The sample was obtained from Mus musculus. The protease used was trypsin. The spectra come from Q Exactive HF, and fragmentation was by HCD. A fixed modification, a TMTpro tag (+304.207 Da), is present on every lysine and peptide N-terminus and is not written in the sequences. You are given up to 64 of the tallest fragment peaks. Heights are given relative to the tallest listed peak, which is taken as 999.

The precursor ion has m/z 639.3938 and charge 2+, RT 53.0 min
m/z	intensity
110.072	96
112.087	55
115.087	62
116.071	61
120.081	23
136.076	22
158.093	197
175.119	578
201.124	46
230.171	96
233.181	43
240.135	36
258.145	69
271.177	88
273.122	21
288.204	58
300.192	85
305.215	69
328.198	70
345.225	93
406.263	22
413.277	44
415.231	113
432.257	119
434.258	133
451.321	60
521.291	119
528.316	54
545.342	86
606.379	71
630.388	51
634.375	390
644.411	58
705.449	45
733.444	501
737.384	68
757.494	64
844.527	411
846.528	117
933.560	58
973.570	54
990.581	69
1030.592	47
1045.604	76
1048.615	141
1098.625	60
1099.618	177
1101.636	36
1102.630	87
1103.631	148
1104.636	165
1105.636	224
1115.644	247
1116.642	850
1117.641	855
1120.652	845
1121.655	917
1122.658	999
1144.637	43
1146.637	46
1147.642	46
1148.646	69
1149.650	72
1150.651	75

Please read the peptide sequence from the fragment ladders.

The precursor ion at m/z 639.3938 carries charge 2+, so its neutral mass is 1276.773 Da.

y ions read from the C-terminal end; the starting point is water plus a proton (19.018):
y1 175.119: +156.101 = R
y2 288.204: +113.085 = L/I
y3 345.225: +57.021 = G
y4 432.257: +87.032 = S
y5 545.342: +113.085 = L/I
y6 644.411: +99.069 = V
y7 757.494: +113.083 = L/I
y8 844.527: +87.033 = S
From the last y ion to the intact peptide (MH+): 433.25 = E with the terminal +304.21

b series, read from the N-terminus, beginning at a proton (1.007):
b1 434.258: +433.251 = E with the terminal +304.21
b2 521.291: +87.033 = S
b3 634.375: +113.084 = L/I
b4 733.444: +99.069 = V
b5 846.528: +113.084 = L/I
b6 933.560: +87.032 = S
b7 990.581: +57.021 = G
Last b ion to MH+ minus water: 269.19 = possibly L/I + R

Assigned peptide ESLVISGLR, theoretical mass 1276.768 Da. Telling L from I takes more than these masses.

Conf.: 99%
Assigned peaks: y1 = 175.119; b4 = 733.444; y8 = 844.527; b3 = 634.375; y1-NH3 = 158.093; b1 = 434.258; y4 = 432.257; b2 = 521.291; b5 = 846.528; y4-NH3 = 415.231; y3 = 345.225; y2-NH3 = 271.177; y5 = 545.342; int SLV = 300.192; a3 = 606.379; y3-NH3 = 328.198; whole tag = 305.215; b7 = 990.581; int ISG = 258.145; y7 = 757.494; b6 = 933.560; y6 = 644.411; y2 = 288.204; imm. R-NH3 = 112.087; y5-NH3 = 528.316; precursor-H2O²⁺ = 630.388; a4 = 705.449; int SLVI = 413.277; int ISG-H2O = 240.135; a1 = 406.263